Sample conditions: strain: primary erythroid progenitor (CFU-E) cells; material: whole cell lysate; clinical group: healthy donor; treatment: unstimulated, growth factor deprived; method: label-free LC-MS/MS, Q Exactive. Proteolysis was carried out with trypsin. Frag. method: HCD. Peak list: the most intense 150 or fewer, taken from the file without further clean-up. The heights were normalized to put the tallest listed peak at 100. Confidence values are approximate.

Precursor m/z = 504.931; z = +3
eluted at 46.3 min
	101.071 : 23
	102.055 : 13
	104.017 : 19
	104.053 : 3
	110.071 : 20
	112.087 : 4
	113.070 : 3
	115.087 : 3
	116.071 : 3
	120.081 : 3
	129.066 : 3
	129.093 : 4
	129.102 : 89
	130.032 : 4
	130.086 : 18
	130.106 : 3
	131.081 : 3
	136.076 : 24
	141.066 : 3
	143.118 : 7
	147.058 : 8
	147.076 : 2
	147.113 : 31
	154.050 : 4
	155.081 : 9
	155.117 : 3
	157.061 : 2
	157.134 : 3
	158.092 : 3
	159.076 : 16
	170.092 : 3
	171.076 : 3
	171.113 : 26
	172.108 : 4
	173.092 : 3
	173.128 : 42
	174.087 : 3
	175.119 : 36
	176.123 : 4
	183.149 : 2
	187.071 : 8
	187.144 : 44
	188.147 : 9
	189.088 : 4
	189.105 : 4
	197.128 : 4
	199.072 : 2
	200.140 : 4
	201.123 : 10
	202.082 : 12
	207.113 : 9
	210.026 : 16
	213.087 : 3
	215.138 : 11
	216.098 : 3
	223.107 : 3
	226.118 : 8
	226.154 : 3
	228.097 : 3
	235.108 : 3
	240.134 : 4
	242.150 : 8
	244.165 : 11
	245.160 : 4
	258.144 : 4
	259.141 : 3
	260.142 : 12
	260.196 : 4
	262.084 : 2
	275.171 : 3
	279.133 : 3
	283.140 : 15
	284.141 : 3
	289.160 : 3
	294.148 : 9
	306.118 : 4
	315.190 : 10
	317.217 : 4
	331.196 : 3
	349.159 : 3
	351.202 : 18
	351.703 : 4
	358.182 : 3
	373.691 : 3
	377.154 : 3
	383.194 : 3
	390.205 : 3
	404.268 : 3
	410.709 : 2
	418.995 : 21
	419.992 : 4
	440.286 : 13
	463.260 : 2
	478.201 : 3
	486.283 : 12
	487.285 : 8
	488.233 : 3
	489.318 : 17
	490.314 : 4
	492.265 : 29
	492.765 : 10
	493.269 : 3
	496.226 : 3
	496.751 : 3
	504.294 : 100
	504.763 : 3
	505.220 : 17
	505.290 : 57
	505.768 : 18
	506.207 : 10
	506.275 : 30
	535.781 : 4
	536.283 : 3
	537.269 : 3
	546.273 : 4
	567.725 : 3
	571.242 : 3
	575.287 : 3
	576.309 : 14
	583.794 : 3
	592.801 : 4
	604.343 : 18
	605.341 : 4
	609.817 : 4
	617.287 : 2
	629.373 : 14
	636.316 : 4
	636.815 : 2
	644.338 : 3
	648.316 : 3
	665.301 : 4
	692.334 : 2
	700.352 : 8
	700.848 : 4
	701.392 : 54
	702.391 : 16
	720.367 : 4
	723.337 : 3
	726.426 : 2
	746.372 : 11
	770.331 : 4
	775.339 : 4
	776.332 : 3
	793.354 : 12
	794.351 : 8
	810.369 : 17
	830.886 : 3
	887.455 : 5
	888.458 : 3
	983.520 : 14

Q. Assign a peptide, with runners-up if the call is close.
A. {"LGASNSPGQPN[+0.9840]SVKR": "confident, 99%"}

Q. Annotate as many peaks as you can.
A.
701.392,y6
175.119,y1
492.265,y9²⁺
171.113,b2
101.071,immonium Q
351.202,y6²⁺
604.343,y5
489.318,y4
702.391,y6 iso1
283.140,internal-PGQ
983.520,y9
492.765,y9²⁺ iso1
242.150,b3
700.352,y14²⁺
143.118,a2
351.703,y6²⁺ iso1
605.341,y5 iso1
700.848,y14²⁺ iso1
636.316,y12²⁺
112.087,immonium R-NH3
592.801,y11²⁺
245.160,y4²⁺
535.781,y10²⁺
176.123,y1 iso1
216.098,internal-GAS
493.269,y9²⁺ iso2
284.141,internal-PGQ iso1
583.794,y11-H2O²⁺
536.283,y10²⁺ iso1
158.092,y1-NH3
636.815,y12²⁺ iso1